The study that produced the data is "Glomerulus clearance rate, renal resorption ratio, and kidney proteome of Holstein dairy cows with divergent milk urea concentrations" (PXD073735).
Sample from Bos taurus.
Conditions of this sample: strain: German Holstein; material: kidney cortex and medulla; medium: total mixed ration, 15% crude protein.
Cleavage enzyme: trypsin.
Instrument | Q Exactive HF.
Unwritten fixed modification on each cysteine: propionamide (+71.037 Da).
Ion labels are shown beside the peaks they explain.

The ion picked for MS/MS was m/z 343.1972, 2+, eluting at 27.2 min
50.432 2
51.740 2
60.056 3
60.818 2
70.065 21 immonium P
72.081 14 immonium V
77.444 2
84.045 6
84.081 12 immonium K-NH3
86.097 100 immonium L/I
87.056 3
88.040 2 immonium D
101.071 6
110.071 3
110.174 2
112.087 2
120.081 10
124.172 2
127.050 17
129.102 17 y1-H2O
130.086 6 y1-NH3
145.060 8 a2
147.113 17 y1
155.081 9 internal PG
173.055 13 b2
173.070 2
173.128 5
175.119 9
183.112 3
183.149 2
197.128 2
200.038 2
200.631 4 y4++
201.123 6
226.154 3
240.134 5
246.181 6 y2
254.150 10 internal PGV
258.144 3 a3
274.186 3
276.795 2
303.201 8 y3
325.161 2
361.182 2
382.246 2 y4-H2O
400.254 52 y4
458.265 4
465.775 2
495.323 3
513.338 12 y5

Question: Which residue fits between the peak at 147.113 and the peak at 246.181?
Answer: They sit 99.068 apart, and that matches valine (V) (residue mass 99.068).

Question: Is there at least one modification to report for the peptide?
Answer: No, there is none to report.

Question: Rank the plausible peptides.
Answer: GDLPGVK (99%)

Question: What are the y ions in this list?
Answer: y1, y2, y3, y4 and y5.